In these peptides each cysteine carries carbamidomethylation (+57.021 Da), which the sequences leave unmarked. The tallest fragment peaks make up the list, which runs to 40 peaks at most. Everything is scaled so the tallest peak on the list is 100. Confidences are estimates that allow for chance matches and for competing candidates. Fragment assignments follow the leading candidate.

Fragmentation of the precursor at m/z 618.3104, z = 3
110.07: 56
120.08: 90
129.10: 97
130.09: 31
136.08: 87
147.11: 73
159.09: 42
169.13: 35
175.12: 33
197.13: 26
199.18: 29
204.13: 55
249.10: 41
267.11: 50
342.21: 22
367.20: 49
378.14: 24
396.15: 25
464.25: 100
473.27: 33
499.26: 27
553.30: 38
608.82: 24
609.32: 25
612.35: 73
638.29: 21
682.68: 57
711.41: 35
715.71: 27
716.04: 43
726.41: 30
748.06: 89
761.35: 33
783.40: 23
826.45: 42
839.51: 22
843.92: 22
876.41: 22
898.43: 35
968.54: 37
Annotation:
mz,ion
147.11,y1
367.20,y3
464.25,y4
783.40,y7
898.43,y8
499.26,b5
612.35,b6
711.41,b7
826.45,b8
129.10,y1-H2O
130.09,y1-NH3
136.08,imm Y
Proposed sequence: AGRVDLVDES(+27.99)GYVPGYK, probability 90%
Modified residues: formylation on S10; Elemental formula: C82H125N21O28; Error: +4.9 ppm; Explained intensity: 39%; Species: Mus musculus; Measured neutral mass: 1851.909 Da; Residues the ladder does not order: A1-D5, G11-V13, G15-Y16

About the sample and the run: Species in the dataset: Homo sapiens and Mus musculus. Recorded for this sample: strain: C57BL/6; material: cerebellum; genotype: Sacs knockout; extract: whole tissue lysate (8 M urea); method: Orbitrap Exploris 480. The enzyme used for digestion was trypsin. Precursor fragmentation: HCD.